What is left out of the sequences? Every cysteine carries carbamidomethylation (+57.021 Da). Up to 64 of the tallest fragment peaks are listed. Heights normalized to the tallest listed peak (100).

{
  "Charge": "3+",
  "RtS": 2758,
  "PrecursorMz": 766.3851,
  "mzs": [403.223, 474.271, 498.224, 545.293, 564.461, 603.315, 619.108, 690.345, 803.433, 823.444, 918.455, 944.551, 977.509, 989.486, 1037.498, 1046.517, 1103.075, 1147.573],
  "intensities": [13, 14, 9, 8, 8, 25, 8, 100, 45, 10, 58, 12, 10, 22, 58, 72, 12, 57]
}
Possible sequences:
1) LLGASFFDADLTGADLSEADLR - 90%
Intensity explained: 86% | Cleavages seen: 10 of 21 | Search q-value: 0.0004 | Measured neutral mass: 2296.133 Da | Order not fixed by the main ion series: L1-D10, D20-R22
Peak identities: y3 403.22, y4 474.27, y5 603.32, y6 690.35, y7 803.43, y8 918.46, y9 989.49, y10 1046.52, y11 1147.57, b10 1037.50

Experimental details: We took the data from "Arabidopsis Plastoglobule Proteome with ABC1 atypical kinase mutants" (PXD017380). The sample under study is from Arabidopsis thaliana. Sample details: strain: Col-0; time: 2.5 weeks growth; medium: soil, 16 hour photoperiod. Digestion was done with trypsin. MS/MS acquired on Q Exactive.